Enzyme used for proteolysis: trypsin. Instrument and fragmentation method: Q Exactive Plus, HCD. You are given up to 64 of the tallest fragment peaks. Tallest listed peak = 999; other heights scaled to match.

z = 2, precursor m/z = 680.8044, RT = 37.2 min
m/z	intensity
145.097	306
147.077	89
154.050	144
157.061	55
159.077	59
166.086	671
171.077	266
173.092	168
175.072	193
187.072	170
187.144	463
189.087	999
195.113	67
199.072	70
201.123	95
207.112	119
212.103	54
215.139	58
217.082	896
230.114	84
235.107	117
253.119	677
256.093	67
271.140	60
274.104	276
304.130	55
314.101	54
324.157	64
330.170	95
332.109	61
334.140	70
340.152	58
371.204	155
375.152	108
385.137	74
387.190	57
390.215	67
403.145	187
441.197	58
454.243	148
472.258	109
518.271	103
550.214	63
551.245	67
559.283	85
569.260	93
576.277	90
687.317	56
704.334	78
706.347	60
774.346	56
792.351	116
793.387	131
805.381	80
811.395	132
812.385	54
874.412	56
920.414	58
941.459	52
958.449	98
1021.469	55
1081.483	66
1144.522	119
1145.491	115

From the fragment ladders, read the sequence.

The precursor m/z of 680.8044 at charge 2+ translates to a neutral mass of 1359.594 Da.

Beginning at water plus a proton (19.018), read the y ions from the C-terminus:
y1 166.086: +147.068 = F
y2 253.119: +87.033 = S
y3 340.152: +87.033 = S
y4 441.197: +101.045 = T
y5 569.260: +128.063 = Q
y 811.395: +242.135 = tentatively E + L/I, or K + N, order unknown
y 958.449: +147.054 = F
y 1144.522: +186.073 = tentatively W, or A + D, or E + G, order unknown
Gap from the last y ion to MH+: 216.08 = tentatively C + L/I, or D + T, or E + S, order unknown

We read the b series from the N-terminus, starting from a proton (1.007):
b2 217.082: +216.075 = tentatively C + L/I, or D + T, or E + S, order unknown
b3 274.104: +57.022 = G
b4 403.145: +129.041 = E
b5 550.214: +147.069 = F
b 792.351: +242.137 = tentatively E + L/I, or K + N, order unknown
b 920.414: +128.063 = Q
b 1021.469: +101.055 = T
From the final b ion to the whole peptide (MH+ minus water): 321.12 = a stretch that the mass alone does not identify

Sequence with mass gaps: (216.075 Da)GEF(242.137 Da)QTSSF.

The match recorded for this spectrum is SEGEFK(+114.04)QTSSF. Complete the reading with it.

- SE: calculated 216.075, observed 216.075
- K(+114.04): calculated 242.138, observed 242.137
Its calculated mass is 1359.594 Da, and the precursor gives 1359.594.

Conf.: secure, 99%
Peak annotations: 147.08 int(SS-CO), 157.06 int(SS-H2O), 159.08 int(EG-CO), 166.09 y1, 175.07 int(SS), 187.07 int(EG), 189.09 a2, 199.07 b2-H2O, 212.10 int(QT-H2O), 217.08 b2, 230.11 int(QT), 235.11 y2-H2O, 253.12 y2, 256.09 b3-H2O, 274.10 b3, 334.14 int(GEF), 340.15 y3, 371.20 int(K(+114.04)Q), 375.15 a4, 385.14 b4-H2O, 390.22 int(FK(+114.04)), 403.15 b4, 441.20 y4, 518.27 int(FK(+114.04)Q), 550.21 b5, 551.25 y5-H2O, 559.28 int(K(+114.04)QTS), 569.26 y5, 576.28 int(GEFK(+114.04)), 774.35 b6-H2O, 792.35 b6, 793.39 y6-H2O, 811.40 y6, 920.41 b7, 958.45 y7, 1021.47 b8, 1144.52 y9